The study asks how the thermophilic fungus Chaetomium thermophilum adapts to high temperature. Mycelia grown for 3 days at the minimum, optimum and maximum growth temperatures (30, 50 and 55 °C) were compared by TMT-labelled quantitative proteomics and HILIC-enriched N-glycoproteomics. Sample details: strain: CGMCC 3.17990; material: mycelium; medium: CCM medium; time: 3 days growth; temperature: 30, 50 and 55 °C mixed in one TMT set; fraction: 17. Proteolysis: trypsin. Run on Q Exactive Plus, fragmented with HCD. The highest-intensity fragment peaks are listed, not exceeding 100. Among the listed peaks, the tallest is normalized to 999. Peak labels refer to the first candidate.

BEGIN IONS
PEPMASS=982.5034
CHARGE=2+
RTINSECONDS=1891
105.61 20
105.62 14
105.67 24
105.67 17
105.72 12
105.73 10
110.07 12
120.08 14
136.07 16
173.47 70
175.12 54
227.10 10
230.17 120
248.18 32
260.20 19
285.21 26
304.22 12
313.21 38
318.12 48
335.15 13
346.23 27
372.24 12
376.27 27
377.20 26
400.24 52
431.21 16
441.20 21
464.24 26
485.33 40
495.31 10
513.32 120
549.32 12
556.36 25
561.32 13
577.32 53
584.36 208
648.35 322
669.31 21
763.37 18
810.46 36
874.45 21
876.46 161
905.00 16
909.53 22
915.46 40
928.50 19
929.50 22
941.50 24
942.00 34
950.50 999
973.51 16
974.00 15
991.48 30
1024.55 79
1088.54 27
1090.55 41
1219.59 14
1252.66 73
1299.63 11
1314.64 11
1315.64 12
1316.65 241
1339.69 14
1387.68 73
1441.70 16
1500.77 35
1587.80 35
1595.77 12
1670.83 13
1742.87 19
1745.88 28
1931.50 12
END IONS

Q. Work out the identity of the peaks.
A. 175.12: y1; 335.15: y2; 561.32: y4; 763.37: y6; 876.46: y7; 991.48: y8; 1090.55: y9; 1219.59: y10; 1387.68: y12; 1500.77: y13; 1587.80: y14; 377.20: b1; 464.24: b2; 577.32: b3; 648.35: b4; 874.45: b6; 1088.54: b8; 1316.65: b10; 318.12: y2-NH3; 431.21: y3-NH3; 400.24: b2-CH4SO; 513.32: b3-CH4SO; 584.36: b4-CH4SO; 810.46: b6-CH4SO; 909.53: b7-CH4SO; 1024.55: b8-CH4SO; 1252.66: b10-CH4SO; 1339.69: b11-CH4SO; 549.32: a3; 950.50: p-CH4SO(2+); 974.00: p-NH3(2+); 441.20: int PEVD; 669.31: int PEVDLD; 230.17: whole tag

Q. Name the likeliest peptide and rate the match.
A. (tmt)-M(ox)SLAPEVDLDSLIC(cam)R (0.99)

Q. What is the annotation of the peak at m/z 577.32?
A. At m/z 577.32: b3, corresponding to the first 3 residues (MSL), charge 1+.